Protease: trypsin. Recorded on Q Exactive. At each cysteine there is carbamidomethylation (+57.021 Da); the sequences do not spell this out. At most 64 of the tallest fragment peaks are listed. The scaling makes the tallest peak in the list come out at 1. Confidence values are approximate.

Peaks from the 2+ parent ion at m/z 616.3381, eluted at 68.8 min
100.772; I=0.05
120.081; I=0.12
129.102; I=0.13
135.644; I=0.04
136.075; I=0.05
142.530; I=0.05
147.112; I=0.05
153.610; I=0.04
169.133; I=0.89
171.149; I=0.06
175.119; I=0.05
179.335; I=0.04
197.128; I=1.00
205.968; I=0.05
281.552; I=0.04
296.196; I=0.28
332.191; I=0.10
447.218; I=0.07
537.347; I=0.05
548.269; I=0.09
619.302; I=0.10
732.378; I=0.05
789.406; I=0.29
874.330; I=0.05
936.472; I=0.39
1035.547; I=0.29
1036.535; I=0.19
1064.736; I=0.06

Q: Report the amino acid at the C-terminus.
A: Lysine (K).

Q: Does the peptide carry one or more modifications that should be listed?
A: None to report.

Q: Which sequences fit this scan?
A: PVVFGLATDGQK 99%

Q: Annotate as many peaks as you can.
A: F immonium (120.081); y1-H2O (129.102); y1 (147.112); a2 (169.133); b2 (197.128); b3 (296.196); y3 (332.191); y4 (447.218); y5 (548.269); y6 (619.302); y7 (732.378); y8 (789.406); y9 (936.472); y10 (1035.547)

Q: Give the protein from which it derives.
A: (S)-2-hydroxy-acid oxidase (LOC112275230, A9RJ44, Physcomitrium patens), residues 313 to 324; number of other genes with the same peptide: 1.

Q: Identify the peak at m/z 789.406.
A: m/z 789.406 is due to y8, that is, the last 8 residues (GLATDGQK), charge 1+.

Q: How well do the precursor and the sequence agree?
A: The error is +0.7 ppm, given a calculated m/z of 616.3377.